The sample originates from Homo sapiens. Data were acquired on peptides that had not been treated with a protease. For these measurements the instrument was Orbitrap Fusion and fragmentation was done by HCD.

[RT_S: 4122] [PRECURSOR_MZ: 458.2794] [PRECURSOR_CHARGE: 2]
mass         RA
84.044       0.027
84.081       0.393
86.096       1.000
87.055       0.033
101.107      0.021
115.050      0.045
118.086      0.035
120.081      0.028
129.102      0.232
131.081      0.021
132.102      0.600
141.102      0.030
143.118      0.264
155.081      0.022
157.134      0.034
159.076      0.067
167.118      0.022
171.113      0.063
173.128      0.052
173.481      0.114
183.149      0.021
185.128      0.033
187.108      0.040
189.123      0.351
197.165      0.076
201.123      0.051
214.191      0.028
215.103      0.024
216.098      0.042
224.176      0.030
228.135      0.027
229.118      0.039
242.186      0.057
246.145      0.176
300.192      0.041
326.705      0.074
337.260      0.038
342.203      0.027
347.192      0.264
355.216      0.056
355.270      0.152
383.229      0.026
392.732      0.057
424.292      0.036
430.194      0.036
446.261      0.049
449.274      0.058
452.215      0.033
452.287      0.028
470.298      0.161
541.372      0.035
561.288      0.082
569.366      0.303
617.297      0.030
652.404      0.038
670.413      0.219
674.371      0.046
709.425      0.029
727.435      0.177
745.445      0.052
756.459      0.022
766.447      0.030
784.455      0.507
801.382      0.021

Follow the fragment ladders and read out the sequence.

The precursor sits at m/z 458.2794 with charge 2+, so the neutral mass is 914.544 Da.

y ladder from the C-terminus, baseline water + proton = 19.018:
y1 132.102: +113.084 = L/I
y2 189.123: +57.021 = G
y3 246.145: +57.022 = G
y4 347.192: +101.047 = T
y5 446.261: +99.069 = V
y6 561.288: +115.027 = D
y7 674.371: +113.083 = L/I
Last y ion to whole peptide (MH+): 241.18 = a gap consistent with K + L/I

From the N-terminus, the b series, with one proton (1.007) as its origin:
b2 242.186: +241.179 = a gap consistent with K + L/I
b3 355.270: +113.084 = L/I
b4 470.298: +115.028 = D
b5 569.366: +99.068 = V
b6 670.413: +101.047 = T
b7 727.435: +57.022 = G
b8 784.455: +57.020 = G
MH+ - H2O - last b ion: 113.09 = L/I

Sequence with mass gaps: [gap 241.179]LDVTGGL. Each L may be isoleucine.

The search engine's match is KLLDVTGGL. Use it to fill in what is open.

KL accounts for the 241.179 gap (calc. 241.179).
Total: 914.544 Da calculated, 914.544 Da from the precursor.

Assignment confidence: 99%
Ions assigned: 132.102 is y(1), 189.123 is y(2), 246.145 is y(3), 347.192 is y(4), 446.261 is y(5), 561.288 is y(6), 674.371 is y(7), 242.186 is b(2), 355.270 is b(3), 470.298 is b(4), 569.366 is b(5), 670.413 is b(6), 727.435 is b(7), 784.455 is b(8), 392.732 is b(8)++, 171.113 is y(2)-H2O, 228.135 is y(3)-H2O, 224.176 is b(2)-H2O, 337.260 is b(3)-H2O, 452.287 is b(4)-H2O, 652.404 is b(6)-H2O, 326.705 is b(6)-H2O++, 709.425 is b(7)-H2O, 355.216 is b(7)-H2O++, 766.447 is b(8)-H2O, 101.107 is a(1), 214.191 is a(2), 541.372 is a(5), 756.459 is a(8), 449.274 is precursor-H2O++, 87.055 is GG-CO internal, 115.050 is GG internal, 131.081 is TG-CO internal, 159.076 is TG internal, 173.128 is VT-CO internal, 187.108 is DV-CO internal, 201.123 is VT internal, 215.103 is DV internal, 216.098 is TGG internal, 229.118 is LD internal, 342.203 is LLD internal, 84.081 is imm(K-NH3), 86.096 is imm(L/I)